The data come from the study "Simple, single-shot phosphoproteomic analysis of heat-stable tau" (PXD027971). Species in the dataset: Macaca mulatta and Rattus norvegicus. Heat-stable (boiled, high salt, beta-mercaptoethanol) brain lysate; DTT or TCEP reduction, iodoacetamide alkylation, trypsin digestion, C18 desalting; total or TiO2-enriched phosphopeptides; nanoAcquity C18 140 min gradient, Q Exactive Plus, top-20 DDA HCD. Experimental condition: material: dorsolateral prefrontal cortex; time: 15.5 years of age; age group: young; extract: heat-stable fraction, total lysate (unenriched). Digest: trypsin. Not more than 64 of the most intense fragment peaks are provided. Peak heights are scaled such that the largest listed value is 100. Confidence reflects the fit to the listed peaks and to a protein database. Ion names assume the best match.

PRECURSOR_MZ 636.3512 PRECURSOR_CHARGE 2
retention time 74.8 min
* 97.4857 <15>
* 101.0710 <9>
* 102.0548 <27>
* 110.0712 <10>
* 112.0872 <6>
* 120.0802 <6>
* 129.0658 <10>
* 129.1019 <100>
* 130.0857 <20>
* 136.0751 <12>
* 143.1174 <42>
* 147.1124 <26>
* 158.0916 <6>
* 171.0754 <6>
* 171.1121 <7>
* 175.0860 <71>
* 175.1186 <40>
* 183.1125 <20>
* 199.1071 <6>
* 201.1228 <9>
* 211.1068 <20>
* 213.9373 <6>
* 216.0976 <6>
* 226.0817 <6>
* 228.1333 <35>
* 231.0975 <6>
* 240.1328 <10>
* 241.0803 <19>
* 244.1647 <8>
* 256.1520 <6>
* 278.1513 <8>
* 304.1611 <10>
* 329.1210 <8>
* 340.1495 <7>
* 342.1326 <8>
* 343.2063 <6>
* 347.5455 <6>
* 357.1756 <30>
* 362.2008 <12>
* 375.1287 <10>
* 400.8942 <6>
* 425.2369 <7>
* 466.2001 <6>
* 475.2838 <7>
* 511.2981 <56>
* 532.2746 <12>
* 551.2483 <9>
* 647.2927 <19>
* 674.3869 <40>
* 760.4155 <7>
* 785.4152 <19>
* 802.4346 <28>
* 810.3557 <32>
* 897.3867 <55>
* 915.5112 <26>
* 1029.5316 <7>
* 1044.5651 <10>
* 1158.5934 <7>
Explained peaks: 147.1124 [y(1)+ +K], 362.2008 [y(3)+ +SQ], 475.2838 [y(4)+ +L], 674.3869 [y(6)+ +AQ], 802.4346 [y(7)+ +Q], 915.5112 [y(8)+ +L], 1044.5651 [y(9)+ +E], 1158.5934 [y(10)+ +N], 228.1333 [b(2)+ +LN], 357.1756 [b(3)+ +E], 129.1019 [y(1)-H2O+], 130.0857 [y(1)-NH3+], 785.4152 [y(7)-NH3+], 211.1068 [b(2)-NH3+], 340.1495 [b(3)-NH3+], 101.0710 [Imm-Q], 102.0548 [Imm-E]
Proposed peptide: LNELQAQLSQK (confident)
Modified residues: none | Monoisotopic mass: 1270.6881 Da | Share of listed intensity explained: 41% | Bond coverage: 8 of 10 | Measured neutral mass: 1270.688 Da | Order taken from the database: A6-Q7, S9-Q10